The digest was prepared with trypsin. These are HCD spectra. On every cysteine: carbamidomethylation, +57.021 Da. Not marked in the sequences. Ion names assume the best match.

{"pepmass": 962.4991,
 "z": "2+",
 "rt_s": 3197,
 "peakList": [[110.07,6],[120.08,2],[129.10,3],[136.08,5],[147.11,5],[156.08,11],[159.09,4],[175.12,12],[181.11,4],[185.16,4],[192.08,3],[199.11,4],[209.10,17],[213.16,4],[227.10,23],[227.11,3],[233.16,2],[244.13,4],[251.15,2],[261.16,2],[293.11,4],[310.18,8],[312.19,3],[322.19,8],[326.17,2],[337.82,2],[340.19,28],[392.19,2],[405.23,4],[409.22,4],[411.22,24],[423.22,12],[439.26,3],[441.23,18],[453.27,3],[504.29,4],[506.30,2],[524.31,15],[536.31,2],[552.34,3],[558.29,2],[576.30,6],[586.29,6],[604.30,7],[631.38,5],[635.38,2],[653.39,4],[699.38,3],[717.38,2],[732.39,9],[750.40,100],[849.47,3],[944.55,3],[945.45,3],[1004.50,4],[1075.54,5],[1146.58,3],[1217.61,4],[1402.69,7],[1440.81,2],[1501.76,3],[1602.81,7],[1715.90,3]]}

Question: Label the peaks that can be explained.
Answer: y1 +R (175.12); y5 (631.38); y10 (1004.50); y11 +A (1075.54); y12 +A (1146.58); y13 +A (1217.61); y15 +GQ (1402.69); y16 +V (1501.76); y17 +T (1602.81); y18 +L (1715.90); b2 +AH (209.10); b3 +L (322.19); b4-H2O (405.23); b5-H2O (504.29); a2 (181.11); Imm-H (110.07)

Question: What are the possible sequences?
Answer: AHLTVGQAAAGGSGN(+0.98)LLTER (confidence 0.99)

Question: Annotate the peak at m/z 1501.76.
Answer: The signal at m/z 1501.76 corresponds to y16, namely the last 16 residues (VGQAAAGGSGNLLTER), charge 1+.

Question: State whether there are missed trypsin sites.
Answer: Missed cleavages: none.